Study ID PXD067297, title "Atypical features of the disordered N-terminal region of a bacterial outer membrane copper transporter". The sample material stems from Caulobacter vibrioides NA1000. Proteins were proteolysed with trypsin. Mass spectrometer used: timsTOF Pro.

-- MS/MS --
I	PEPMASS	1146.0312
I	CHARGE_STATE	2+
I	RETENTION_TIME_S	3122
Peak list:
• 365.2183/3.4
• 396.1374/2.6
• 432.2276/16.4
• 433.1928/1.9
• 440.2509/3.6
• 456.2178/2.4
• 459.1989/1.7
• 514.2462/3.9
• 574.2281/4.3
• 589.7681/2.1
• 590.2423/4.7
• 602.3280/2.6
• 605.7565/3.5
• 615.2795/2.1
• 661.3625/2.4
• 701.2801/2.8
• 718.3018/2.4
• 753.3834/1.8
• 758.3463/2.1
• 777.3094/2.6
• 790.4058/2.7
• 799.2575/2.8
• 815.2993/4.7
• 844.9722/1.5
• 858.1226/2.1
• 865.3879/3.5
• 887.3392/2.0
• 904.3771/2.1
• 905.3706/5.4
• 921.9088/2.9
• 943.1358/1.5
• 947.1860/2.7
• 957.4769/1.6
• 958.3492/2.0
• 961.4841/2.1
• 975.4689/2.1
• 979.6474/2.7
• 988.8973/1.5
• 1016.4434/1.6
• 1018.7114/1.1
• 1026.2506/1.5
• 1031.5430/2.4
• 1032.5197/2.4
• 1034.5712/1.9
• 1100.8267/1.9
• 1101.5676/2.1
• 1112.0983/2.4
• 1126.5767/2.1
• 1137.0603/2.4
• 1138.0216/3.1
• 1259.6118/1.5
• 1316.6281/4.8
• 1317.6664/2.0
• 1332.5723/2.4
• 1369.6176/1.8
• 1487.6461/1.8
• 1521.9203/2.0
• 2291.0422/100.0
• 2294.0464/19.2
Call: QAQMMQDAAGPMAGLMGGLPGMK, 90%
Mods: none
Chemical formula: C94H159N27O29S5
Cleavages seen: 10 of 22
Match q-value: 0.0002
From protein: Nucleoid-associated protein CCNA_00269 (CCNA_00269, B8GYD9)
Protein's organism: Caulobacter vibrioides
Order taken from the database: Q1-M4, D7-A8, P11-M12, A13-L15, M16-G17, G18-L19, P20-K23
Ion assignments: 432.2276 is y4; 459.1989 is b4; 590.2423 is b5; 602.3280 is y6; 701.2801 is b6-17; 718.3018 is b6; 790.4058 is y8; 887.3392 is b8-17; 904.3771 is b8; 1031.5430 is y11; 1259.6118 is y13; 1316.6281 is y14; 2291.0422 is p